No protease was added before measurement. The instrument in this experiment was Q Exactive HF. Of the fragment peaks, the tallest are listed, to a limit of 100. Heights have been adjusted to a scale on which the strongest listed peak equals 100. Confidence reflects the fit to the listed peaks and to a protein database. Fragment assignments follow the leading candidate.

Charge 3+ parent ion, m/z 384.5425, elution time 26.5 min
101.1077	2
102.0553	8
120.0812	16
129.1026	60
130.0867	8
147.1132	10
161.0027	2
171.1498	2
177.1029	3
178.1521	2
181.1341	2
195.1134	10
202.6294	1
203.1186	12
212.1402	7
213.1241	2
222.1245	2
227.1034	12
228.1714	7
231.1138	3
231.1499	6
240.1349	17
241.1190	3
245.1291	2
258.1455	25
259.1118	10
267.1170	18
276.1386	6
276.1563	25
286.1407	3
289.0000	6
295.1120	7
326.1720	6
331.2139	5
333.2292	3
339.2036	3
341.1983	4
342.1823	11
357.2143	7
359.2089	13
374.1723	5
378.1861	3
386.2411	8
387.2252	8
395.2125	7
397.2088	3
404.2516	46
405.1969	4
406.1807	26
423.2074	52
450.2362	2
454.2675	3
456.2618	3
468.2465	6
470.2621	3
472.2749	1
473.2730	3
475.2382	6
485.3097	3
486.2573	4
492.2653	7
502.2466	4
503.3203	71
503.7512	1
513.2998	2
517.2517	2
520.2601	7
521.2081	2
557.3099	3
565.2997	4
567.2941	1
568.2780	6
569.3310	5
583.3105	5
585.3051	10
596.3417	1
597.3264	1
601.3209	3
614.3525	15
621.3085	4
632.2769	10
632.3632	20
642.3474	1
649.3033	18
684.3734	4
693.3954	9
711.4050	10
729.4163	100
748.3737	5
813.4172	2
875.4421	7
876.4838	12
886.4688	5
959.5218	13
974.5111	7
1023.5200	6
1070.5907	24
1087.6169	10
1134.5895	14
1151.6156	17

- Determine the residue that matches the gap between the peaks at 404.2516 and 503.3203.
  The residue matching the gap of 99.0687 is valine (V), residue mass 99.0684.

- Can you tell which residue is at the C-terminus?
  K = lysine.

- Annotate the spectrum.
  y1 +K 147.1132
y2 +E 276.1563
y3 +K 404.2516
y3 2+ 202.6294
y4 +V 503.3203
y5 +E 632.3632
y6 +P 729.4163
y7 +F 876.4838
y8 +M[Oxidation] 1023.5200
b2 +KM[Oxidation] 276.1386
b3 +F 423.2074
b4 +P 520.2601
b5 +E 649.3033
b6 +V 748.3737
y1-H2O 129.1026
y1-NH3 130.0867
y2-H2O 258.1455
y3-H2O 386.2411
y3-NH3 387.2252
y4-H2O 485.3097
y5-H2O 614.3525
y6-H2O 711.4050
y8-CH4SO 959.5218
y8-NH3 2+ 503.7512
b2-CH4SO 212.1402
b2-NH3 259.1118
b3-CH4SO 359.2089
b3-H2O 405.1969
b3-NH3 406.1807
b4-CH4SO 456.2618
b4-H2O 502.2466
b5-CH4SO 585.3051
b5-NH3 632.2769
b6-CH4SO 684.3734
a1 101.1077
a3 395.2125
a4 492.2653
a5 621.3085
precursor 1151.6156
int PE 227.1034
int VK 228.1714
int FP 245.1291
int M[Oxidation]F-CO 267.1170
int M[Oxidation]F 295.1120
int PEV 326.1720
int EVK-H2O 339.2036
int EVK 357.2143
int FPE 374.1723
int PEVK 454.2675
int EVKE 486.2573
int M[Oxidation]FPE 521.2081
int PEVKE 583.3105
E immonium 102.0553
F immonium 120.0812

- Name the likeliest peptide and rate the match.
  - KM[Oxidation]FPEVKEK: firm

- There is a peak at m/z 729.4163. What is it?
  The identity of the m/z 729.4163 peak is y6: the last 6 residues (PEVKEK), charge 1+.